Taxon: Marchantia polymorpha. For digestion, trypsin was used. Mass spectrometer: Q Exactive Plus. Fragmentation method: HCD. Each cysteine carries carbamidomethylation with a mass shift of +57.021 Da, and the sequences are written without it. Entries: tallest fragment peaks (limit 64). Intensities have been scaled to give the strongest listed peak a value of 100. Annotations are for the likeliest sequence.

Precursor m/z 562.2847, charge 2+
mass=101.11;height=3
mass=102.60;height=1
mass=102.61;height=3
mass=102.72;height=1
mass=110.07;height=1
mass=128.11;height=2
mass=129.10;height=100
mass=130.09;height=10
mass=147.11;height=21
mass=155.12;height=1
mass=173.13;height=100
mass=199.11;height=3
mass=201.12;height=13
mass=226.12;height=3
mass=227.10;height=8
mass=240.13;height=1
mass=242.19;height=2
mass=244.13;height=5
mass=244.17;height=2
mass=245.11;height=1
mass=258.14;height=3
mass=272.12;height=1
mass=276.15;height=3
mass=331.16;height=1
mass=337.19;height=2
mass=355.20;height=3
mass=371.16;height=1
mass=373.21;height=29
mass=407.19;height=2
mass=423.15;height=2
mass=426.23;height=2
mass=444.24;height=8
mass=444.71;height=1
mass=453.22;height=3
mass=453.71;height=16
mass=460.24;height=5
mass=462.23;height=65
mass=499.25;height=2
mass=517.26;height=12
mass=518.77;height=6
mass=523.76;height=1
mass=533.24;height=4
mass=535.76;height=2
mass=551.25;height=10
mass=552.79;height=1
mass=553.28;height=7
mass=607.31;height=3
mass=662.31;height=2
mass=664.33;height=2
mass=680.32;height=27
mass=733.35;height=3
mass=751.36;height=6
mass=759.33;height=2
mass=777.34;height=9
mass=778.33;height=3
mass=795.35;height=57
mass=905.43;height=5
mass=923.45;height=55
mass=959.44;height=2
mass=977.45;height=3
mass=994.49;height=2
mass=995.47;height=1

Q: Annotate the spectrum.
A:
y1-H2O	129.10
a2	173.13
y8++	462.23
y7	795.35
y8	923.45
y3	373.21
y6	680.32
y1	147.11
y8-NH3++	453.71
b2	201.12
y5	517.26
y1-NH3	130.09
y7-H2O	777.34
b4	444.24
internal-PE	227.10
precursor-H2O++	553.28
b7	751.36
y9++	518.77
y8-H2O	905.43
y4	460.24
internal-KD	244.13
b9	977.45
b7-H2O	733.35
y2	276.15
y7-NH3	778.33
internal-PE-CO	199.11
y3-H2O	355.20
y8-H2O++	453.22
K immonium	101.11
b5	607.31
y2-H2O	258.14
internal-KDY	407.19
y5-H2O	499.25
y6-H2O	662.31
internal-DYGS	423.15
b4-H2O	426.23
b6	664.33
internal-IK	242.19
b9-H2O	959.44
internal-GSPE	371.16

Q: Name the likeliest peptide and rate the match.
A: SIKDYGSPEK
Reliability: 99%

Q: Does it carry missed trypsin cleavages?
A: 1 (after K3).